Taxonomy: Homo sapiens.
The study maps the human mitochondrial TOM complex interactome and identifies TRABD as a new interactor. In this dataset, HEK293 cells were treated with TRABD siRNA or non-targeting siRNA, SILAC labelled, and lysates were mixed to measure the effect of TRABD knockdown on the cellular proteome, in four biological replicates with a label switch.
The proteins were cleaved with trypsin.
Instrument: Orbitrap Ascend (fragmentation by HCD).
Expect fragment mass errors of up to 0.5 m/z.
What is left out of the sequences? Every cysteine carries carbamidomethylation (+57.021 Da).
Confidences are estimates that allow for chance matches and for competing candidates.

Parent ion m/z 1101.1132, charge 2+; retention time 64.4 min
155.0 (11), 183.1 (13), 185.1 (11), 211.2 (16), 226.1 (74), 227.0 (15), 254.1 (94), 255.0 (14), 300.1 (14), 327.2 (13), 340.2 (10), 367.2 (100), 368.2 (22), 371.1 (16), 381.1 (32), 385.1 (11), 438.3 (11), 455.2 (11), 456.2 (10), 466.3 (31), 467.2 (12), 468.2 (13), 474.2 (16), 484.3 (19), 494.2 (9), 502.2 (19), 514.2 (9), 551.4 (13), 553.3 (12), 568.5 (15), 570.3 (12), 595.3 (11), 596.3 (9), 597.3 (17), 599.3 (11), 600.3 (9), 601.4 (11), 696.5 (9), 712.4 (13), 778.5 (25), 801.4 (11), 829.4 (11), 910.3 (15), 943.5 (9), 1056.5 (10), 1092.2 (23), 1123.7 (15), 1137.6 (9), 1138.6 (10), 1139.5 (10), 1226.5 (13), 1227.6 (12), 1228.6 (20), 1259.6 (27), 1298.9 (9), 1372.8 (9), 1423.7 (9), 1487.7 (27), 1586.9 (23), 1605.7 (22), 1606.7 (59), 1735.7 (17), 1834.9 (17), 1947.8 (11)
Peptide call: ISDSVLVDIK(+8.01)DTEPLIQTAK(+8.01)
Estimated probability: 0.99
Other possibilities: none
Modified residues: a heavy SILAC label on K10 and a heavy SILAC label on K20; Elemental formula: C84[13C]12H165N19[15N]4O34; Precursor mass error: -2.5 ppm; Explained intensity: 38%; Cleavages seen: 13 of 19; Source protein: T-complex protein 1 subunit epsilon (CCT5, P48643); Position in protein: 151-170; Species: Homo sapiens; Precursor neutral mass: 2200.212 Da
Peak annotations: 155.0 is y1 | 226.1 is y2 | 327.2 is y3 | 455.2 is y4 | 568.5 is y5 | 778.5 is y7 | 1123.7 is y10 | 1259.6 is y11 | 1372.8 is y12 | 1487.7 is y13 | 1586.9 is y14 | 943.5 is y17++ | 502.2 is b5 | 829.4 is b8 | 1423.7 is b13 | 712.4 is b13++ | 438.3 is y4-NH3 | 551.4 is y5-NH3 | 183.1 is b2-H2O | 385.1 is b4-H2O | 484.3 is b5-H2O | 597.3 is b6-H2O | 696.5 is b7-H2O | 474.2 is a5 | 801.4 is a8 | 1092.2 is prec-H2O++